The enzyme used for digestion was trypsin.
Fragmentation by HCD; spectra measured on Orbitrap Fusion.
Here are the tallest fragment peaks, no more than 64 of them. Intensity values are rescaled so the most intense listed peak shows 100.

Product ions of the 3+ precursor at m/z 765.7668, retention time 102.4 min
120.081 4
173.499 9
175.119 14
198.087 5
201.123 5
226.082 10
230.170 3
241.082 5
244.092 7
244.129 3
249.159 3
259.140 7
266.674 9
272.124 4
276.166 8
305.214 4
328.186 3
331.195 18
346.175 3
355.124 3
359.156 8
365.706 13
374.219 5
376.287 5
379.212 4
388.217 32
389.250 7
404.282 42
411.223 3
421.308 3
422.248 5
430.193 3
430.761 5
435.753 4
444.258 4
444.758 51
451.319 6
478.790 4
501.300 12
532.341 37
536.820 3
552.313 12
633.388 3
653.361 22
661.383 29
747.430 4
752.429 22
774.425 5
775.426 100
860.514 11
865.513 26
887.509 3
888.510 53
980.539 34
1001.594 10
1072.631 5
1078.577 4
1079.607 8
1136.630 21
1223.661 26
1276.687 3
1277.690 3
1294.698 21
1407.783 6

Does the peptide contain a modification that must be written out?
Modified: yes (a TMTpro tag on the N-terminus).

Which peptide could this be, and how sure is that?
[TMTpro]-VQENLLASGVDLVTYITR
Confidence: confident

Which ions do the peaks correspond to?
y(1) = 175.119, y(2) = 276.166, y(3) = 389.250, y(4) = 552.313, y(5) = 653.361, y(6) = 752.429, y(7) = 865.513, y(8) = 980.539, y(9) = 1079.607, y(10) = 1136.630, y(11) = 1223.661, y(12) = 1294.698, y(13) = 1407.783, b(1) = 404.282, b(2) = 532.341, b(3) = 661.383, b(4) = 775.426, b(5) = 888.510, b(6) = 1001.594, b(7) = 1072.631, y(2)-NH3 = 259.140, y(12)-H2O = 1276.687, a(1) = 376.287, a(3) = 633.388, a(4) = 747.430, a(5) = 860.514, int VT = 201.123, int EN-H2O = 226.082, int EN = 244.092, int SGV = 244.129, int GVD = 272.124, int VDL = 328.186, int SGVD = 359.156, cleaved tag = 305.214, y(12)-H2O M+1 = 1277.690